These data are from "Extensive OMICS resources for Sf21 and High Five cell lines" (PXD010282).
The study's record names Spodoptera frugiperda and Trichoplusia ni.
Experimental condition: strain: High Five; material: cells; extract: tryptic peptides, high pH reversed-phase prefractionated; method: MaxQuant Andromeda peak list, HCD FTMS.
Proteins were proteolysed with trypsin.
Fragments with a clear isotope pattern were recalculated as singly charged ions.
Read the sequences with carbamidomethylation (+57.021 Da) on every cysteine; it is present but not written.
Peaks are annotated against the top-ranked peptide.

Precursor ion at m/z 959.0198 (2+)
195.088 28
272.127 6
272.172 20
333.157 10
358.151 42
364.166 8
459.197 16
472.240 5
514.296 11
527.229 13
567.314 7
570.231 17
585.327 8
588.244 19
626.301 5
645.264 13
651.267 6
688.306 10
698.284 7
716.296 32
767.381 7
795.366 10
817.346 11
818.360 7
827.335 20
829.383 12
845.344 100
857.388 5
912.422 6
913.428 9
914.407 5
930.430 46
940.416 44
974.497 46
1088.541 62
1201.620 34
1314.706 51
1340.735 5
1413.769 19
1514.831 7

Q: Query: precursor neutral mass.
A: In daltons, 1916.025, from (m/z − 1.00728) × 2.

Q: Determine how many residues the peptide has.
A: It has 17 residues.

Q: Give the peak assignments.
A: {"y2": 272.172, "y4": 514.296, "b6-18": 585.327, "y8": 974.497, "y9": 1088.541, "y10": 1201.620, "y11": 1314.706, "y12": 1413.769, "y13": 1514.831}

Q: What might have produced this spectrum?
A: ITSTTVLINPFTDIEPR, probability 99%

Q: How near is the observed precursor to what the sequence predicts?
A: m/z (calc) = 959.0200; error = -0.2 ppm.

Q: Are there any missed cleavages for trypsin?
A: There are none.

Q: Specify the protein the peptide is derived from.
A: Spliceosome-associated protein CWC27 homolog (LOC113504105, A0A7E5WNU5, Trichoplusia ni), residues 161 to 177.